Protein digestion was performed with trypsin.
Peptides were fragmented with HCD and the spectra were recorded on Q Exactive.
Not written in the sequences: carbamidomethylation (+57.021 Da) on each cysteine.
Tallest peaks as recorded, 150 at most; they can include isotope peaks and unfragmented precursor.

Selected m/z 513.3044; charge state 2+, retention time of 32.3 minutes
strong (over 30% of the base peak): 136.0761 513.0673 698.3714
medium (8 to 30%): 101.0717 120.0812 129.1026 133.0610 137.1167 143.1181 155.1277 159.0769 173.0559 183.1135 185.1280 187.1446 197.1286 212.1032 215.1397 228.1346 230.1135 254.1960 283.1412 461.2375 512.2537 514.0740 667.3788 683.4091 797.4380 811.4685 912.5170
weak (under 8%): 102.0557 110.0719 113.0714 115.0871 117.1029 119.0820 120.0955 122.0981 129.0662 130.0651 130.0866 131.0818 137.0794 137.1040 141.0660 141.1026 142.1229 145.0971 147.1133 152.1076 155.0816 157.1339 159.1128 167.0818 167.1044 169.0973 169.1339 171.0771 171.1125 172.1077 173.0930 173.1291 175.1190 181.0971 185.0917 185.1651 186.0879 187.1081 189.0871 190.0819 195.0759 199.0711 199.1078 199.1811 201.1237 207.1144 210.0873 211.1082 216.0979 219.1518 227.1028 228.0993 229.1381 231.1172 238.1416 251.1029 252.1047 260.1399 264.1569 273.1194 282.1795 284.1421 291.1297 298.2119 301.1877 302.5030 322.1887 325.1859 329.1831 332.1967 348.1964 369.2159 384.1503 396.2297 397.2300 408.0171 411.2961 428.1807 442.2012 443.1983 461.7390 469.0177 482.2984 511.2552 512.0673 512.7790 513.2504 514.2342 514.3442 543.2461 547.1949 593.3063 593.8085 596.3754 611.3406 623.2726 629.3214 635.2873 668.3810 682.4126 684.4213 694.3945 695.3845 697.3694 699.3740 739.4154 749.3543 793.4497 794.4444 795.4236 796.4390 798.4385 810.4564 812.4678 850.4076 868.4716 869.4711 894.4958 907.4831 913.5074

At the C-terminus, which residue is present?
Arginine, R.

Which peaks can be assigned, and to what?
185.1280 (y1), 298.2119 (y2), 411.2961 (y3), 596.3754 (y5), 683.4091 (y6), 811.4685 (y7), 912.5170 (y8), 215.1397 (b2), 794.4444 (y7-NH3), 397.2300 (y7-H2O(2+)), 197.1286 (b2-H2O), 325.1859 (b3-H2O), 187.1446 (a2), 273.1194 (internal SNA), 101.0717 (immonium Q), 812.4678 (y7 isotope)

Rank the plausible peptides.
ITQSNAILR(+10.01) (confident, 99%)